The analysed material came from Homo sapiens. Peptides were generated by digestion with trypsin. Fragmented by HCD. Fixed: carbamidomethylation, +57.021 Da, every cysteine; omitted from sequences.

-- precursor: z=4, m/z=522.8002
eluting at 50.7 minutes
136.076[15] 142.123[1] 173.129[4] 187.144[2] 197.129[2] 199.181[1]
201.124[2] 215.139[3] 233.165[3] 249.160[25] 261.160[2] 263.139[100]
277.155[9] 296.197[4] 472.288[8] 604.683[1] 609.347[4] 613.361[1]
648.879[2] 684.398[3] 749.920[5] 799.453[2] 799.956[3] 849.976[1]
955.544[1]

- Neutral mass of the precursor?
  Using (m/z − 1.00728) × 4, the mass is 2087.172 Da.

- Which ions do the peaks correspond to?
  472.288: y4
609.347: y5 +H
955.544: y8 +AFK
613.361: y11^2 +AAK
648.879: y12^2 +A
684.398: y13^2 +A
749.920: y14^2 +M
799.453: y15^2 +V
849.976: y16^2 +T
604.683: y17^3 +L
277.155: b2 +YL
249.160: a2
136.076: Imm-Y
799.956: y15^2 M+1

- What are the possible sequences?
  #1 YLLTVMAAAAKAFKHPSIR, 0.99

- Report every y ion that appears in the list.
  y4, y5, y8, y11, y12, y13, y14, y15, y16 and y17.

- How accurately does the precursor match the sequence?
  m/z calculated: 522.8001. Resulting error: +0.1 ppm.